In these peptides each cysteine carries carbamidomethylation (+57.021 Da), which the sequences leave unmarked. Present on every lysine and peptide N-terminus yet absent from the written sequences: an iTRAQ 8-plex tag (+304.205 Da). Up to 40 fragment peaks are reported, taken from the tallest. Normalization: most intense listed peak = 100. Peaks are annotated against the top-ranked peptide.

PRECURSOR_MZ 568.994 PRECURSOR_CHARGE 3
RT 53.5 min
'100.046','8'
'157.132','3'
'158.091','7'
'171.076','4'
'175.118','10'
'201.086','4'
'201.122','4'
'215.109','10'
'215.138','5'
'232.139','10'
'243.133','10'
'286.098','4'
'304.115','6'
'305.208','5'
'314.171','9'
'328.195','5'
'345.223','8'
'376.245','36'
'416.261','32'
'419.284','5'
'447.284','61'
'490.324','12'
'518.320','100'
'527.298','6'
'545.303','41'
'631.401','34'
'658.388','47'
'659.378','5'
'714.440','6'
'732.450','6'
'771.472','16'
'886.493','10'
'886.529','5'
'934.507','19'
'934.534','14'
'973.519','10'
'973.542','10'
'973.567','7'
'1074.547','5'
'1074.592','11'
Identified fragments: y1 = 175.118, y2 = 232.139, y3 = 345.223, y4 = 416.261, y5 = 545.303, y6 = 658.388, y7 = 771.472, y8 = 886.493, y9 = 973.542, y10 = 1074.592, b1 = 376.245, b2 = 447.284, b3 = 518.320, b4 = 631.401, b5 = 732.450, b7 = 934.507, y1-NH3 = 158.091, y2-NH3 = 215.109, y3-NH3 = 328.195, y5-H2O = 527.298, b5-H2O = 714.440, a2 = 419.284, a3 = 490.324, int. EA = 201.086, int. IT = 215.138, int. LE = 243.133, int. TSD = 304.115, int. LEA = 314.171, whole tag = 305.208
Interpretation: AAAITSDILEALGR
P(correct): 0.99
Modified residues: only the fixed ones
Theoretical neutral mass: 1703.9725 Da
Matched intensity: 88%
Protein match: Periostin (POSTN, A0ABI7ZPA9)
Position in protein: 252-265

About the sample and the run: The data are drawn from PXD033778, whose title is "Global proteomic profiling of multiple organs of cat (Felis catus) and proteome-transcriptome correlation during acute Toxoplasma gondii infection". Organism of origin: Felis catus. Conditions of this sample: time: 7 days post-infection. Proteins were digested with trypsin. Acquisition was done on TripleTOF 5600.